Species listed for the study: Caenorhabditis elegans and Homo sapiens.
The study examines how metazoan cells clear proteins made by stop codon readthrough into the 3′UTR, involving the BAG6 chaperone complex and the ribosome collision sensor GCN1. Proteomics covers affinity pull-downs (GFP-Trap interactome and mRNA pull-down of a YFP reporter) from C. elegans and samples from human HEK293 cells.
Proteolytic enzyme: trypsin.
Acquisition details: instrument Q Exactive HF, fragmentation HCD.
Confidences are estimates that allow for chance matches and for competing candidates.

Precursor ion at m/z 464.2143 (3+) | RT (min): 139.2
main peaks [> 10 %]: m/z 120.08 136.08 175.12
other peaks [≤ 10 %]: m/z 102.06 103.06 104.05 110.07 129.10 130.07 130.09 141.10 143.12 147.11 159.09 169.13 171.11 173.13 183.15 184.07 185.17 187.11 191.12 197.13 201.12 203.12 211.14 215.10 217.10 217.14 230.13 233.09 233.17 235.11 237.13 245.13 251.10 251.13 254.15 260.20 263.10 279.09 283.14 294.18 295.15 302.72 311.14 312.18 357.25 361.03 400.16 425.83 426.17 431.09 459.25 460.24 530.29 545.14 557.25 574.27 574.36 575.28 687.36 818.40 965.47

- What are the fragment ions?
  y1 +R: 175.12
y2 +H: 312.18
y3 +F: 459.25
y3(2+): 230.13
y4 +D: 574.27
y5 +I: 687.36
y6 +M: 818.40
y7 +F: 965.47
b2 +FD: 263.10
b3 +Y: 426.17
y2-NH3: 295.15
y4-NH3: 557.25
a2: 235.11
int(MI-CO): 217.14
int(MI): 245.13
int(YF-CO): 283.14
int(YF): 311.14
int(DFH): 400.16
immonium M: 104.05
immonium H: 110.07
immonium F: 120.08
immonium Y: 136.08

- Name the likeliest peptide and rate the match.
  FDYFMIDFHR, probability 0.99

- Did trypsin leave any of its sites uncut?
  None were missed.

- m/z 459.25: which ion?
  For m/z 459.25, the assignment is y3: the last 3 residues (FHR), charge 1+.

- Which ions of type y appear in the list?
  y1, y2, y3, y4, y5, y6 and y7.